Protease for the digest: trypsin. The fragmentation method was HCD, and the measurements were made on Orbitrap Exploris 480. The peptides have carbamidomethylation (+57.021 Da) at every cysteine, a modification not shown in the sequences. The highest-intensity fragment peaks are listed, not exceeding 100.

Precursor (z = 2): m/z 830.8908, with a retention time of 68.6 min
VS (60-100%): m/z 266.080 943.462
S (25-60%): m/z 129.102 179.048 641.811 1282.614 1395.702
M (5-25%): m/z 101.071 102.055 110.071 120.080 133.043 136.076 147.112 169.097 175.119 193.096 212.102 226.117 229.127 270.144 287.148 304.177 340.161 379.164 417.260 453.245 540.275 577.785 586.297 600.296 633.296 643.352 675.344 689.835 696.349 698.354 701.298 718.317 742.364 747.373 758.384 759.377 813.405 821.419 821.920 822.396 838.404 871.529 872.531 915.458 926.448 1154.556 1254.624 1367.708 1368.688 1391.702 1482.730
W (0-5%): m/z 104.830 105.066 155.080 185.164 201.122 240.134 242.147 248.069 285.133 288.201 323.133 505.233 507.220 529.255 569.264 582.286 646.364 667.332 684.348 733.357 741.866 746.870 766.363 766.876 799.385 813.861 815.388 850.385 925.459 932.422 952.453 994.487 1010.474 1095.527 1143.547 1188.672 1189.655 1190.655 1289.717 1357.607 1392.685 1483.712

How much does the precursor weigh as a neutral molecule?
Applying (m/z − 1.00728) × 2 yields 1659.767 Da.

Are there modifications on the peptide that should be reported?
Negative.

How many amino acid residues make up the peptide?
Peptide length = 14 residues.

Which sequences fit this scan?
- FRLPEDANPNQISC 99%

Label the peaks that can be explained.
179.05 [y1], 266.08 [y2], 379.16 [y3], 507.22 [y4], 718.32 [y6], 1357.61 [y12], 304.18 [b2], 417.26 [b3], 643.35 [b5], 758.38 [b6], 943.46 [b8], 1154.56 [b10], 577.79 [b10^2+], 1282.61 [b11], 641.81 [b11^2+], 1395.70 [b12], 698.35 [b12^2+], 1482.73 [b13], 741.87 [b13^2+], 248.07 [y2-18], 701.30 [y6-17], 287.15 [b2-17], 925.46 [b8-18], 569.26 [b10-17^2+], 633.30 [b11-17^2+], 689.84 [b12-17^2+], 733.36 [b13-17^2+], 1254.62 [a11], 1367.71 [a12], 201.12 [internal IS], 212.10 [internal NP], 242.15 [internal QI], 340.16 [internal PNQ], 453.25 [internal PNQI], 540.28 [internal PNQIS], 101.07 [immonium Q], 102.06 [immonium E], 120.08 [immonium F], 133.04 [immonium C(cam)], 742.36 [b13^2+ isotope]

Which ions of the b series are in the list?
b2, b3, b5, b6, b8, b10, b11, b12 and b13.

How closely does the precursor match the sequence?
Expected m/z 830.8910; deviation -0.3 ppm.

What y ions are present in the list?
y1, y2, y3, y4, y6 and y12.

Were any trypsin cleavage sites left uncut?
Yes; the enzyme missed 1, after R2.